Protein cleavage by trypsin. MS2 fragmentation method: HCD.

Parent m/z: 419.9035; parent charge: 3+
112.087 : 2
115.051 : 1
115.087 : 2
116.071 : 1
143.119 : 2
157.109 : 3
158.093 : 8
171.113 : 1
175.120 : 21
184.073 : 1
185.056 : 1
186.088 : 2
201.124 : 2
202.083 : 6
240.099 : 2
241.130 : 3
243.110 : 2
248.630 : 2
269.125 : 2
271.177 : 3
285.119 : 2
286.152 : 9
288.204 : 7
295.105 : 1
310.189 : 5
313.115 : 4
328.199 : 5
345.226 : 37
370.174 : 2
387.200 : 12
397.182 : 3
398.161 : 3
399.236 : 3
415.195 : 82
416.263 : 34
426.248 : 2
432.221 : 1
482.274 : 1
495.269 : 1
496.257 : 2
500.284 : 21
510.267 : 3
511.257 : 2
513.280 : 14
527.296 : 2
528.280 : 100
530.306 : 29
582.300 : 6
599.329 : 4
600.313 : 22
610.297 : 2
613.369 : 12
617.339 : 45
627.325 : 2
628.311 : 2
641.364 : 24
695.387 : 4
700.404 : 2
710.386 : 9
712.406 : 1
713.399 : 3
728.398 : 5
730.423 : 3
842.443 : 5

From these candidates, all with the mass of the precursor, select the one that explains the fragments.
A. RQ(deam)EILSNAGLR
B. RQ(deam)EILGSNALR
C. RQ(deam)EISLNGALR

Candidate A. Ion matches (b and y): 13 for A, 8 for B and 10 for C.

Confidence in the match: secure, 99%
Peak labels: 175.12 = y1 | 288.20 = y2 | 345.23 = y3 | 416.26 = y4 | 530.31 = y5 | 617.34 = y6 | 730.42 = y7 | 286.15 = b2 | 415.20 = b3 | 528.28 = b4 | 641.36 = b5 | 728.40 = b6 | 842.44 = b7 | 157.11 = y1-H2O | 158.09 = y1-NH3 | 271.18 = y2-NH3 | 328.20 = y3-NH3 | 399.24 = y4-NH3 | 513.28 = y5-NH3 | 599.33 = y6-H2O | 600.31 = y6-NH3 | 712.41 = y7-H2O | 713.40 = y7-NH3 | 269.13 = b2-NH3 | 397.18 = b3-H2O | 510.27 = b4-H2O | 511.26 = b4-NH3 | 710.39 = b6-H2O | 387.20 = a3 | 500.28 = a4 | 613.37 = a5 | 700.40 = a6 | 143.12 = int(GL-CO) | 171.11 = int(GL) | 184.07 = int(SN-H2O) | 186.09 = int(NA) | 201.12 = int(LS) | 202.08 = int(SN) | 243.11 = int(NAG) | 112.09 = immonium R-NH3